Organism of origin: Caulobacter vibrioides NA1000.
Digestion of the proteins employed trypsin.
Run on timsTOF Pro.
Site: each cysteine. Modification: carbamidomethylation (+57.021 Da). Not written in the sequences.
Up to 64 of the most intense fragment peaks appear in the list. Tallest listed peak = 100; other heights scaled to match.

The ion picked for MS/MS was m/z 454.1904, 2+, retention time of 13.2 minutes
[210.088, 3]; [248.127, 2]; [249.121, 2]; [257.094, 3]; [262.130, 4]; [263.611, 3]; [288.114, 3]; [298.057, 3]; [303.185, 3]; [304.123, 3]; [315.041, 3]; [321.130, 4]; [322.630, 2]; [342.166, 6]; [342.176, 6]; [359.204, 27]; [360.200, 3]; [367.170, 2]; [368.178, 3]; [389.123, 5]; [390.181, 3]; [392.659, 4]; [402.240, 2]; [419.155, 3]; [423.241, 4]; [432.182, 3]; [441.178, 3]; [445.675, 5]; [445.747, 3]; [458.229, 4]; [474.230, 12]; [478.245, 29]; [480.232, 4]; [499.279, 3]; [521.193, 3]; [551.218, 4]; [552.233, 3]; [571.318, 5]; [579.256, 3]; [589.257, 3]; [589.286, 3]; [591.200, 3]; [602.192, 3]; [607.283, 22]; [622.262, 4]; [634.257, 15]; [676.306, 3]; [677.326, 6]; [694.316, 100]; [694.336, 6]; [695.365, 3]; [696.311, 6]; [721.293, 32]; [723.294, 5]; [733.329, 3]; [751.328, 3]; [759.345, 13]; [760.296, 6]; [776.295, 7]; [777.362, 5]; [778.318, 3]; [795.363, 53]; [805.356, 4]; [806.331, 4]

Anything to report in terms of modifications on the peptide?
Negative.

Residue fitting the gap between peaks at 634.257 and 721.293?
A gap of 87.036 fits serine (S), residue mass 87.032.

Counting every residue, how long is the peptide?
Residue count: 7.

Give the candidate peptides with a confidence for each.
WSCDPSR, 99%

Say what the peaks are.
359.20  y3
474.23  y4
634.26  y5
721.29  y6
342.18  y3-NH3
445.68  parent-NH3++

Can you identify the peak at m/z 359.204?
Assignment for m/z 359.204: y3, i.e. the last 3 residues (PSR), charge 1+.

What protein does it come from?
DNA topoisomerase 4 subunit B (parE, O54479), residues 255 to 261.